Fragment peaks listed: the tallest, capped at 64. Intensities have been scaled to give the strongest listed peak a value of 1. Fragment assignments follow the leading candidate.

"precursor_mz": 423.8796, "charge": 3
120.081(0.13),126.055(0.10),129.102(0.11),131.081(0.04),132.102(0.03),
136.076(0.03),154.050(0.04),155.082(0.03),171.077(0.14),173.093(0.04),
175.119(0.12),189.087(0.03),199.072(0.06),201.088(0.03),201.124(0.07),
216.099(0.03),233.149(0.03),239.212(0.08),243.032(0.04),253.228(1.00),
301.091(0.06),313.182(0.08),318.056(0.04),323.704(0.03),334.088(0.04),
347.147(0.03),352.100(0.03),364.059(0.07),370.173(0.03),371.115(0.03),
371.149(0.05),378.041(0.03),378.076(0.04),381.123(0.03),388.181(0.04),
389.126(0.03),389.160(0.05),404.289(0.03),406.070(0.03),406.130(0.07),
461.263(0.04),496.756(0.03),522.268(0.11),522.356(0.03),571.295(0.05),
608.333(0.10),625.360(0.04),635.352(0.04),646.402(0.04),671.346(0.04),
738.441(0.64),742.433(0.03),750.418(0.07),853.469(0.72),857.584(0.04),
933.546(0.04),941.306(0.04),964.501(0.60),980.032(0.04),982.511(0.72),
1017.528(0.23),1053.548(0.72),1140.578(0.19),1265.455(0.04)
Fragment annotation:
imm F 120.081
internal AE-CO 173.093
y1 175.119
a2 189.087
b2-H2O 199.072
internal AE 201.088
y4(2+) 313.182
y3-NH3 461.263
y4-NH3 608.333
y4 625.360
y5 738.441
y6 853.469
y7-H2O 964.501
y7 982.511
y8 1053.548
y9 1140.578
Likeliest peptide: ESAEDIFFRR
Reliability: high, 99%
Competing matches: none found
Modified residues: none; Precursor error: +1.6 ppm; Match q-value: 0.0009; From protein: Splicing factor Cactin (CACTIN, Q8WUQ7); Location: 600-609; Species: Homo sapiens; Measured neutral mass: 1268.617 Da; Order not fixed by the main ion series: F7-R9

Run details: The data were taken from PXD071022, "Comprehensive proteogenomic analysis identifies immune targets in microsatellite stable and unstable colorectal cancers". The origin of the sample is Homo sapiens. Recorded for this sample: material: primary tumor tissue (colon); clinical group: colorectal adenocarcinoma; extract: HLA class I peptides (W6/32 immunoprecipitation). Enzyme: none (no digestion step). Instrument | Orbitrap Ascend.